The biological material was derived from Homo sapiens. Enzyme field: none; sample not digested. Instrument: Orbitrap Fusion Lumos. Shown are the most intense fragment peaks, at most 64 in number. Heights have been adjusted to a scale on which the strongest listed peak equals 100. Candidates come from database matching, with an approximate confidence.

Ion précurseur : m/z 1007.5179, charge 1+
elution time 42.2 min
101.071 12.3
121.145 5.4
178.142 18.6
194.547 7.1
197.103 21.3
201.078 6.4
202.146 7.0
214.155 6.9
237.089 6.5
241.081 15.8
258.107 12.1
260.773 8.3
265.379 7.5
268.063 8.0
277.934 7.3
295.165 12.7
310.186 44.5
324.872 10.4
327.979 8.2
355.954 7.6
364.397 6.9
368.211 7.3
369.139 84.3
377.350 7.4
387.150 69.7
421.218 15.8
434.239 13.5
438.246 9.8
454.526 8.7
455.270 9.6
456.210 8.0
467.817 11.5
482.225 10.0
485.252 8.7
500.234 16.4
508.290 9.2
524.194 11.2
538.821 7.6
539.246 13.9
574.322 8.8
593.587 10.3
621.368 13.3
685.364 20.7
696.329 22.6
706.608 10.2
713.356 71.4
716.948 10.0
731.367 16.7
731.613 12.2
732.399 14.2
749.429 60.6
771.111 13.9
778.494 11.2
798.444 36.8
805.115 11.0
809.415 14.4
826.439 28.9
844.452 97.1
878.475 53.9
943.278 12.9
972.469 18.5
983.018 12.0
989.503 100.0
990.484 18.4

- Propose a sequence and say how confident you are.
  EEQLGRLY
Match confidence: very strong
Lower-ranked matches: nothing close

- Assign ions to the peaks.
  * 101.071 = immonium Q
* 258.107 = internal-EQ
* 295.165 = y2
* 387.150 = b3
* 455.270 = internal-QLGR
* 482.225 = b4-H2O
* 500.234 = b4
* 508.290 = y4
* 539.246 = b5-H2O
* 621.368 = y5
* 685.364 = a6
* 696.329 = b6-NH3
* 713.356 = b6
* 732.399 = y6-NH3
* 749.429 = y6
* 798.444 = a7
* 809.415 = b7-NH3
* 826.439 = b7
* 878.475 = y7
* 989.503 = prec-H2O
* 990.484 = prec-NH3